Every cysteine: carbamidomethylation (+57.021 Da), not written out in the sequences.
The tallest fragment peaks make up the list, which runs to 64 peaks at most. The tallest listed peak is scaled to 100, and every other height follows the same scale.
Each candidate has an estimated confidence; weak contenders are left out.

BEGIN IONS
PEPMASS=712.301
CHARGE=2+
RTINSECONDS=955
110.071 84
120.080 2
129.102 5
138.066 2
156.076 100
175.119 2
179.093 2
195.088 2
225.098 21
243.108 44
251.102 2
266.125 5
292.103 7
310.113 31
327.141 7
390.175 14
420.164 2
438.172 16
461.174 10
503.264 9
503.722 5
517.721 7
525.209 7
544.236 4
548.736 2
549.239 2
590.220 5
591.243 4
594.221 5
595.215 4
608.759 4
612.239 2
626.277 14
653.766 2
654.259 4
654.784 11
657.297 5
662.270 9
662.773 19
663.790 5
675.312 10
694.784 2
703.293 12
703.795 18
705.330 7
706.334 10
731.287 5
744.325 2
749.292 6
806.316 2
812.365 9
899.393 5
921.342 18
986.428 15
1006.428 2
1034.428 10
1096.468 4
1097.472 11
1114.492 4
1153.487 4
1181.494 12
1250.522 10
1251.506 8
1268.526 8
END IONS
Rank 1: DGHQSSHGDIFSH
Confidence: 0.99
Molecular formula: C59H82N20O22
Theoretical neutral mass: 1422.5913 Da
Bond coverage: 12 of 12
Protein match: DnaJ homolog subfamily B member 11 (DNAJB11, Q9UBS4)
Assigned peaks: 110.071 (imm(H)); 120.080 (imm(F)); 138.066 (y(1)-H2O); 156.076 (y(1)); 195.088 (int(GH)); 225.098 (y(2)-H2O); 243.108 (y(2)); 266.125 (int(HQ)); 292.103 (b(3)-H2O); 310.113 (b(3)); 390.175 (y(3)); 420.164 (b(4)-H2O); 438.172 (b(4)); 461.174 (b(9)²⁺); 503.264 (y(4)); 517.721 (b(10)²⁺); 525.209 (b(5)); 548.736 (y(10)-H2O²⁺); 549.239 (y(10)-NH3²⁺); 591.243 (b(11)²⁺); 594.221 (b(6)-H2O); 595.215 (b(6)-NH3); 612.239 (b(6)); 626.277 (y(11)²⁺); 654.784 (y(12)²⁺); 657.297 (y(6)-H2O); 675.312 (y(6)); 703.293 (precursor-H2O²⁺); 703.795 (precursor-NH3²⁺); 731.287 (b(7)-H2O); 749.292 (b(7)); 806.316 (b(8)); 812.365 (y(7)); 899.393 (y(8)); 921.342 (b(9)); 986.428 (y(9)); 1006.428 (a(10)); 1034.428 (b(10)); 1096.468 (y(10)-H2O); 1097.472 (y(10)-NH3); 1114.492 (y(10)); 1181.494 (b(11)); 1250.522 (b(12)-H2O); 1251.506 (b(12)-NH3); 1268.526 (b(12))

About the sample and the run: The biological source of the sample is Homo sapiens. Experimental condition: strain: K562; treatment: none (nuclear proteome); extract: nuclear extract, FASP digest; method: label-free, SAX fractionation; fraction: SAX pH 5. The spectra were recorded with HCD fragmentation.